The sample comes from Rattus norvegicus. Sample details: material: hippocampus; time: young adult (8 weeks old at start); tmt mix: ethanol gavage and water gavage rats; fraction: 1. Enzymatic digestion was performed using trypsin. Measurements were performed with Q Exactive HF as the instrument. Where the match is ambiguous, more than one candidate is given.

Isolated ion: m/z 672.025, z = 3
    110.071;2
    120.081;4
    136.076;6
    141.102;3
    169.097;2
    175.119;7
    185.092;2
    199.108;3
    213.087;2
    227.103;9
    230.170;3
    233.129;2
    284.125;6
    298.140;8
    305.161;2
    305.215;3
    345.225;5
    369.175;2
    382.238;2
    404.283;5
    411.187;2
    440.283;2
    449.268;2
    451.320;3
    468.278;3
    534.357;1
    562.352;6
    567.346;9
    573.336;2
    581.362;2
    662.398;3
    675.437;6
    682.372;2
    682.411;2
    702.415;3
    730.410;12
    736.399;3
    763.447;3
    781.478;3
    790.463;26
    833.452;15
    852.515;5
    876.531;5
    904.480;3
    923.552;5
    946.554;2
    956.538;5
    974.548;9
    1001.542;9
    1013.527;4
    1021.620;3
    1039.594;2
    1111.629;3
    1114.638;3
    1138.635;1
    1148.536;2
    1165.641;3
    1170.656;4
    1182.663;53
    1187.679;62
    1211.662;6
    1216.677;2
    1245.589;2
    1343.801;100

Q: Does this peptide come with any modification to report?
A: Yes, a TMTpro tag on the N-terminus.

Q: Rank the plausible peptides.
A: (+304.21)-VYYPADPAPYIDGIR (very strong)

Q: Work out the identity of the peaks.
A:
136.076	immonium Y
175.119	y1
305.215	intact tag
345.225	y3
404.283	b1
567.346	b2
573.336	y5
702.415	a3
730.410	b3
736.399	y6
833.452	y7
1001.542	y9
1013.527	b6
Likely co-fragmented peptide: (+304.21)-YLTVAAVFR (2+), giving b2 581.362, y6 662.398, b3 682.411, y7 763.447, b4 781.478, b5 852.515, y8 876.531, b6 923.552